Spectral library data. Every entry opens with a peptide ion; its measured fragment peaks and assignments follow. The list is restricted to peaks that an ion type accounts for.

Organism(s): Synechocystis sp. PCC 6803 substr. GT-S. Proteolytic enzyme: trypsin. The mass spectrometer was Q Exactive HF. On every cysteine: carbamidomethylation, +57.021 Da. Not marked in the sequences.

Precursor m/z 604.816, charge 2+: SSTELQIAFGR
84.045 (9%) = E-H2O immonium
86.097 (25%) = L/I immonium
101.071 (3%) = Q immonium
102.055 (8%) = E immonium
112.087 (2%) = R-NH3 immonium
147.076 (16%) = a2+
175.072 (16%) = b2+
175.119 (18%) = y1+
203.102 (8%) = internal TE-CO
213.086 (15%) = internal TE-H2O
231.097 (31%) = internal TE
232.140 (31%) = y2+
242.149 (9%) = internal LQ
243.133 (2%) = internal EL
258.108 (26%) = b3-H2O+
276.119 (7%) = b3+
326.173 (13%) = internal TEL-H2O
344.180 (11%) = internal TEL
353.181 (3%) = internal ELQ-H2O
371.190 (2%) = internal ELQ
377.165 (2%) = a4+
379.208 (40%) = y3+
387.151 (25%) = b4-H2O+
402.739 (2%) = y7++
405.161 (17%) = b4+
450.246 (83%) = y4+
472.239 (3%) = internal TELQ
500.237 (7%) = b5-H2O+
508.779 (16%) = y9-H2O++
517.779 (2%) = y9++
518.244 (10%) = b5+
563.330 (77%) = y5+
646.307 (6%) = b6+
674.366 (13%) = y6-NH3+
691.387 (100%) = y6+
759.381 (2%) = b7+
804.472 (72%) = y7+
915.502 (3%) = y8-H2O+
916.493 (3%) = y8-NH3+
933.514 (34%) = y8+
1034.565 (18%) = y9+
Est. probability: 0.99

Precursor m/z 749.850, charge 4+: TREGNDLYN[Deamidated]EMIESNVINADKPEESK
234.145 (21%) = y2+
355.197 (13%) = internal KPE
430.192 (12%) = internal ESNV
532.735 (12%) = b9++
589.283 (39%) = y5+
597.260 (28%) = b10++
672.348 (15%) = y12++
673.287 (80%) = b6+
715.859 (44%) = y13++
771.378 (22%) = y14-H2O++
780.381 (99%) = y14++
786.373 (100%) = b7+
832.411 (13%) = y7+
836.922 (82%) = y15++
837.422 (94%) = y15++ isotope
902.442 (39%) = y16++
902.944 (49%) = y16++ isotope
921.448 (12%) = a8+
949.439 (46%) = b8+
966.970 (17%) = y17++
1017.483 (60%) = y9+
1024.479 (35%) = y18++
1064.458 (28%) = b9+
1106.015 (15%) = y19++
1130.570 (42%) = y10+
1193.509 (57%) = b10+
1324.549 (34%) = b11+
Est. probability: 0.99